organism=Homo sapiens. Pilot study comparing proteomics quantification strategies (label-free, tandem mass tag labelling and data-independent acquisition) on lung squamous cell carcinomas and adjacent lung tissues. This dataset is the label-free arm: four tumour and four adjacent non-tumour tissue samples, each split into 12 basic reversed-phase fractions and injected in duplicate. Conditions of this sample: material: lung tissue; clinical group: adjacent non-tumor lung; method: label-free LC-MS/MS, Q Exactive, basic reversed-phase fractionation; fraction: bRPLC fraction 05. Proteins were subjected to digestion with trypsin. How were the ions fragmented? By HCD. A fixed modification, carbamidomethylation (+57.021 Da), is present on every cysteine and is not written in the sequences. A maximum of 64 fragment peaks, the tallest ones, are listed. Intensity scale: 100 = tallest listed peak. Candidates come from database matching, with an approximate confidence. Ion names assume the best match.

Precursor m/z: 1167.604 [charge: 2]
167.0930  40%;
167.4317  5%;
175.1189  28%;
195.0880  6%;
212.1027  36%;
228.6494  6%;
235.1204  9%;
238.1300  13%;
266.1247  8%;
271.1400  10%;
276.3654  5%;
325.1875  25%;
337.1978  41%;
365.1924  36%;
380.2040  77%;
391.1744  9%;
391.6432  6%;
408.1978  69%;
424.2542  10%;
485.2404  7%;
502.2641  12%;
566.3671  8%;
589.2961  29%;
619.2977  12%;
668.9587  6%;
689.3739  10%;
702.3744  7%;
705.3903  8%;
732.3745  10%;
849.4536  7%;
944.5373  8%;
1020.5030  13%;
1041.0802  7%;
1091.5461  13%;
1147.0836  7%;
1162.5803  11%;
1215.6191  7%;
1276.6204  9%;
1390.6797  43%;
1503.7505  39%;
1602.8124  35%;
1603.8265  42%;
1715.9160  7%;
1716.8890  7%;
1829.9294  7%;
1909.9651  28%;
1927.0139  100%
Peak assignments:
y1	175.1189
y4	502.2641
y5	589.2961
y6	702.3744
y7	849.4536
y9	1020.5030
y10	1091.5461
y11	1162.5803
y12	1276.6204
y13	1390.6797
y14	1503.7505
y15	1602.8124
y16	1715.9160
y17	1829.9294
y18	1927.0139
b3	271.1400
b4	408.1978
b6	619.2977
b7	732.3745
b9	944.5373
y4-NH3	485.2404
y18-NH3	1909.9651
a4	380.2040
internal-GH-CO	167.0930
internal-GH	195.0880
internal-PN	212.1027
internal-HP	235.1204
internal-AGH	266.1247
internal-PNI	325.1875
internal-PNIV	424.2542
y15+i	1603.8265
What it could be: {"[Carbamyl]-VAGHPNIVINNAAGNFISPTER": "99%"}
PTMs: carbamylation on the N-terminus | Chemical formula: C101H160N32O32 | Calculated mass: 2333.1876 Da | Matched intensity: 81% | Protein match: 2,4-dienoyl-CoA reductase [(3E)-enoyl-CoA-producing], mitochondrial (DECR1, Q16698) | Residues: 134-155 | Species: Homo sapiens | Order not shown by the fragments: V1-G3, G14-N15, P19-E21